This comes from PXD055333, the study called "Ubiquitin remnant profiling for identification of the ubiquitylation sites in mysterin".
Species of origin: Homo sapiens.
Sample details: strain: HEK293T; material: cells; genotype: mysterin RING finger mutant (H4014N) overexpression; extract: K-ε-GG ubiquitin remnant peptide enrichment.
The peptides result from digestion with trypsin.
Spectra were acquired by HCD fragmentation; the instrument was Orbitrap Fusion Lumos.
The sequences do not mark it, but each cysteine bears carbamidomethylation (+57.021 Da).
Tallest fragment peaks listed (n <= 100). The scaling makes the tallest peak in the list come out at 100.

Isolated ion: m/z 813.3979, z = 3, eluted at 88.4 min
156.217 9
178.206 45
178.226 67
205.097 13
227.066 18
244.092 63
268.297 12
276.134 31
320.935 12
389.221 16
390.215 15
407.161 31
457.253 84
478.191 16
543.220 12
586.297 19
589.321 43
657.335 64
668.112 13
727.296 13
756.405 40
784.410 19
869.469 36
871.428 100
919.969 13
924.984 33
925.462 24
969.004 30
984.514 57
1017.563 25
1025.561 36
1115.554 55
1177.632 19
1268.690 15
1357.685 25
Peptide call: DQYANYVVQK(gg)MIDVAEPGQR, high, 99%
Error: +0.9 ppm | Intensity explained: 53% | Backbone bonds with an ion: 11 of 19 | From protein: Pumilio homolog 1 (PUM1, Q14671) | Location: 1118-1137 | Taxon: Homo sapiens | Residues whose order the peaks leave open: D1-Q2, N5-Q9, P17-R20
What each peak is: y8 (871.428), y4 (457.253), y6 (657.335), b2 (244.092), y9 (984.514), y10 (1115.554), y7 (756.405), b3 (407.161), y11 (1357.685), y5 (586.297), y13-NH3++ (784.410), b2-NH3 (227.066), b4 (478.191)